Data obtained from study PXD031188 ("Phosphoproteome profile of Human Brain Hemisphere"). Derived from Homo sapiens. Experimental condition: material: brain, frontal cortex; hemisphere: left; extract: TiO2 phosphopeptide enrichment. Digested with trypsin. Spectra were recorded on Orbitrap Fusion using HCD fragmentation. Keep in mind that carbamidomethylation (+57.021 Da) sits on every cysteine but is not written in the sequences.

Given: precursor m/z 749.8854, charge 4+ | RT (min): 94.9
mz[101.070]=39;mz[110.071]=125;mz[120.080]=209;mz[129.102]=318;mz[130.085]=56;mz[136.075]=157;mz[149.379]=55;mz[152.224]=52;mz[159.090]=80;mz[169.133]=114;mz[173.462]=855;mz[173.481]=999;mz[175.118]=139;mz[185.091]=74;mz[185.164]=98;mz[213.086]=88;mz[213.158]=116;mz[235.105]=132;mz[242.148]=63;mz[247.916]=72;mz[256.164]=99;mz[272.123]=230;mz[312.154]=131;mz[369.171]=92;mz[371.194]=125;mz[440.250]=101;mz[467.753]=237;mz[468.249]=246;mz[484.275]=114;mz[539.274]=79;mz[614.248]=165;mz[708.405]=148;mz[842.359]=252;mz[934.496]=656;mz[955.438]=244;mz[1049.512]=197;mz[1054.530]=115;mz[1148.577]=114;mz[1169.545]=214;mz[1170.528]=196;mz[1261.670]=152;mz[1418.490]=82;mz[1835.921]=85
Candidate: DFVDHIDLVDPVDGVVLVDPEYLKER, probability 90%
Molecular formula: C136H210N32O44; Explained intensity: 52%; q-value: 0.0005; Source protein: Beta-arrestin-1 (ARRB1, P49407); Location: 26-51; Measured neutral mass: 2995.512 Da
Assigned peaks:
- imm(H), 110.071
- imm(F), 120.080
- imm(Y), 136.075
- y1, 175.118
- internal-DP-28, 185.091
- internal-LV-28, 185.164
- internal-DP, 213.086
- internal-LV, 213.158
- a2, 235.105
- internal-GVV, 256.164
- internal-VDG, 272.123
- internal-VDP, 312.154
- y7^2, 467.753
- b5, 614.248
- y5, 708.405
- b7, 842.359
- y7, 934.496
- b8, 955.438
- y8, 1049.512
- b9, 1054.530
- y9, 1148.577
- b10, 1169.545
- y10, 1261.670